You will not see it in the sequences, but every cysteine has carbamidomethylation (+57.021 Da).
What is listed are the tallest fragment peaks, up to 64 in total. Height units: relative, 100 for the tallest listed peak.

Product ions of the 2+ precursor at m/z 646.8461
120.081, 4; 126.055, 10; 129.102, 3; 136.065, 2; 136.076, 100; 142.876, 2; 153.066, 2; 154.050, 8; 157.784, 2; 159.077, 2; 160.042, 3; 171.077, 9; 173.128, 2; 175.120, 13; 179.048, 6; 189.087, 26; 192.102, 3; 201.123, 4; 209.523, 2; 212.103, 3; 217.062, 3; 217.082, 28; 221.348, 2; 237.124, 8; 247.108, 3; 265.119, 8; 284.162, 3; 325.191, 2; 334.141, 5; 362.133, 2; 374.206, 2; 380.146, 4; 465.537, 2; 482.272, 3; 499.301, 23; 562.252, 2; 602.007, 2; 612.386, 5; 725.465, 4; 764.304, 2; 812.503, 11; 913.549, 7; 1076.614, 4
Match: SEYTSLIPNLR 0.99
Mods: none; Formula: C57H93N15O19; Theoretical neutral mass: 1291.6772 Da; Intensity explained: 76%; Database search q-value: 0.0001; Protein's organism: Homo sapiens; Residues the ladder does not order: S1-E2, P8-L10
Fragment ions:
120.081, 4 (n/a); 126.055, 10 (n/a); 129.102, 3 (n/a); 136.065, 2 (n/a); 136.076, 100 (Imm-Y); 142.876, 2 (n/a); 153.066, 2 (n/a); 154.050, 8 (n/a); 157.784, 2 (n/a); 159.077, 2 (n/a); 160.042, 3 (n/a); 171.077, 9 (n/a); 173.128, 2 (internal-SL-CO); 175.120, 13 (y1); 179.048, 6 (n/a); 189.087, 26 (a2); 192.102, 3 (n/a); 201.123, 4 (internal-SL); 209.523, 2 (n/a); 212.103, 3 (internal-PN); 217.062, 3 (n/a); 217.082, 28 (b2); 221.348, 2 (n/a); 237.124, 8 (internal-YT-CO); 247.108, 3 (internal-YT-H2O); 265.119, 8 (internal-YT); 284.162, 3 (n/a); 325.191, 2 (n/a); 334.141, 5 (n/a); 362.133, 2 (b3-H2O); 374.206, 2 (n/a); 380.146, 4 (b3); 465.537, 2 (n/a); 482.272, 3 (y4-NH3); 499.301, 23 (y4); 562.252, 2 (n/a); 602.007, 2 (n/a); 612.386, 5 (y5); 725.465, 4 (y6); 764.304, 2 (n/a); 812.503, 11 (y7); 913.549, 7 (y8); 1076.614, 4 (y9)

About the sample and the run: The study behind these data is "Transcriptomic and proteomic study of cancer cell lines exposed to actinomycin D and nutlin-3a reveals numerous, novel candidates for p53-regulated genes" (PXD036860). Taxon: Homo sapiens. The study searches for new candidate p53-regulated genes using cancer cell lines exposed to p53-activating agents. For proteomics, A549 cells were left untreated or treated with actinomycin D plus nutlin-3a, and both cell lysates and conditioned serum-free medium (secretome) were analysed by label-free LC-MS/MS in triplicate. Cell lysates (NP-40 buffer) or concentrated serum-free medium; TCA/acetone precipitation, RapiGest, reduction/alkylation, Trypsin/LysC digestion, C18 StageTip cleanup; label-free nano-LC-MS/MS on Q Exactive. Conditions of this sample: strain: A549; time: 48 h; medium: DMEM + 10% FBS 24 h, then serum-free DMEM 24 h. Protein digestion was performed with trypsin. MS/MS on Q Exactive, fragmentation by HCD.